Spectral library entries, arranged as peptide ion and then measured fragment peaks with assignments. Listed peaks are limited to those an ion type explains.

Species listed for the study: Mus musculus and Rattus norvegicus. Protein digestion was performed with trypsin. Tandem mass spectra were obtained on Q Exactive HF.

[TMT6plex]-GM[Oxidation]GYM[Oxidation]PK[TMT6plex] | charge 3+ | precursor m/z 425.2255
136.07 / 94 imm(Y),
230.17 / 43 intact tag,
237.17 / 10 y2++,
259.20 / 5 a1,
287.19 / 30 b1,
370.23 / 9 b2-CH4SO,
376.27 / 42 y1,
403.89 / 3 parent-CH4SO+++,
427.25 / 27 b3-CH4SO,
434.22 / 19 b2,
463.25 / 9 a3,
473.33 / 100 y2,
491.25 / 62 b3,
556.36 / 3 y3-CH4SO,
590.31 / 11 b4-CH4SO,
620.36 / 5 y3,
626.31 / 13 a4,
654.31 / 30 b4,
737.34 / 3 b5-CH4SO
Reliability: 0.99

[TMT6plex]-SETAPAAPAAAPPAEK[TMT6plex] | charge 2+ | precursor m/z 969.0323
141.10 / 13 int(AP-CO),
169.10 / 36 int(AP),
230.17 / 51 intact tag,
240.13 / 29 int(APA),
289.21 / 7 a1,
317.20 / 24 b1,
376.27 / 24 y1,
418.25 / 24 a2,
446.24 / 49 b2,
505.32 / 8 y2,
519.30 / 8 a3,
547.29 / 40 b3,
590.33 / 9 a4,
600.31 / 9 b4-H2O,
618.32 / 80 b4,
673.40 / 12 y4,
770.46 / 100 y5,
786.42 / 24 b6,
841.49 / 10 y6,
857.45 / 62 b7,
1080.62 / 43 y9,
1167.61 / 25 b11,
1319.75 / 12 y12
Reliability: 0.99